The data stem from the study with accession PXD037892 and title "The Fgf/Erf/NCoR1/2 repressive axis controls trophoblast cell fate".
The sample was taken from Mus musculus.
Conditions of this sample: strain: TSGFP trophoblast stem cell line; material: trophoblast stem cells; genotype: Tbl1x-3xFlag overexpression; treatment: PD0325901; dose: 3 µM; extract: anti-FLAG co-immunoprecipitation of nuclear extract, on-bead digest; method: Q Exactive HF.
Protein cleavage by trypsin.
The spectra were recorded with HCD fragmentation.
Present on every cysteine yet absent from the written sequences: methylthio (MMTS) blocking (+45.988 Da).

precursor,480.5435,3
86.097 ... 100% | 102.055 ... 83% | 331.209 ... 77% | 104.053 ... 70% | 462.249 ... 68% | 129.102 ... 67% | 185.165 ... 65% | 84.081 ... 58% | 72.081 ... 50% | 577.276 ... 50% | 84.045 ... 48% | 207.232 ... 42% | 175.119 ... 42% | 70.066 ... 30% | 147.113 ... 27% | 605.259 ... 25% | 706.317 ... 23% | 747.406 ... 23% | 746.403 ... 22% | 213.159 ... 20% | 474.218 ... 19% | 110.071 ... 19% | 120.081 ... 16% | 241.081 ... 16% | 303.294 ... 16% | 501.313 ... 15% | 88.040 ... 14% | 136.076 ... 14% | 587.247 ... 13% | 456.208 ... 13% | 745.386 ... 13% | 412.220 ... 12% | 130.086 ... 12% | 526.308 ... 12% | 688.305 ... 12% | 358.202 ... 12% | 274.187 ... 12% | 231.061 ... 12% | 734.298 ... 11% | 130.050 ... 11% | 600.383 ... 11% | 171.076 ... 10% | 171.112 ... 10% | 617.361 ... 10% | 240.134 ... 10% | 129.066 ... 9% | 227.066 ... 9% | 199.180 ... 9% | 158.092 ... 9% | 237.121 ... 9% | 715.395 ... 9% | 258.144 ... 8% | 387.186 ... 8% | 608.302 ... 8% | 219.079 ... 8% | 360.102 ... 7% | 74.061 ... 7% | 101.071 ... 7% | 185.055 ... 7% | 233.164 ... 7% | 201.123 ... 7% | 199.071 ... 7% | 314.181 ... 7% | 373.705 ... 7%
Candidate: KEESMEEDMGVR - 0.99
Error: +1.3 ppm | Explained intensity: 50% | Bond coverage: 10 of 11 | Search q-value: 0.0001 | Protein: MORC family CW-type zinc finger protein 3 (Morc3, F7BJB9) | Location: 658-669 | Measured neutral mass: 1438.609 Da | Residues whose order the peaks leave open: K1-E2
Annotation:
72.08 imm. V
84.05 imm. E-H2O
84.08 imm. K-NH3
88.04 imm. D
102.06 imm. E
104.05 imm. M
158.09 y1-NH3
175.12 y1
240.13 b2-H2O
258.14 b2
274.19 y2
314.18 y3-NH3
331.21 y3
387.19 b3
456.21 b4-H2O
462.25 y4
474.22 b4
577.28 y5
587.25 b5-H2O
605.26 b5
688.31 y6-H2O
706.32 y6
734.30 b6